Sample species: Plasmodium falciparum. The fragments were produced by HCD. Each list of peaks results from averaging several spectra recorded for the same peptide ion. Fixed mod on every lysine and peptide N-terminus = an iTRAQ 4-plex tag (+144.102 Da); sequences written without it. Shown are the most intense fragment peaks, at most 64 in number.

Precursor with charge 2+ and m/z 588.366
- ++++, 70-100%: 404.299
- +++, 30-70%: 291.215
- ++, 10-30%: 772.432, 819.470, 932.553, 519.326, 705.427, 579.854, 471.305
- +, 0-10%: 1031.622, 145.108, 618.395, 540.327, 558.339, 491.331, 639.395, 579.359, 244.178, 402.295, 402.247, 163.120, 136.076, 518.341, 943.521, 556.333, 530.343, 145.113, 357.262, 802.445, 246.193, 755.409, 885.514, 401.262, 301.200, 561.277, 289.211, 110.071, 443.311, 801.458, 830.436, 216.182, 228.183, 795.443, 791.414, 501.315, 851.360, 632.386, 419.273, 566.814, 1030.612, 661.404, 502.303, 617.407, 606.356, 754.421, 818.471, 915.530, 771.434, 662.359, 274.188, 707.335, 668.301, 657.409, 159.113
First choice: VINSVDIK
Estimated confidence: firm
Other possibilities: none in contention
PTMs: only the fixed ones; Formula: C47[13C]6H94N12[15N]2O15; Share of listed intensity explained: 81%; Residues the ladder does not order: none
Peak labels:
mz,ion
145.108,whole tag
216.182,a1
244.178,b1
274.188,y1-NH3
291.215,y1
357.262,b2
404.299,y2
443.311,a3
471.305,b3
501.315,y3-H2O
502.303,y3-NH3
519.326,y3
530.343,a4
540.327,b4-H2O
558.339,b4
579.359,precursor-H2O 2+
579.854,precursor-NH3 2+
618.395,y4
639.395,b5-H2O
657.409,b5
705.427,y5
754.421,b6-H2O
755.409,b6-NH3
772.432,b6
801.458,y6-H2O
802.445,y6-NH3
819.470,y6
885.514,b7
915.530,y7-NH3
932.553,y7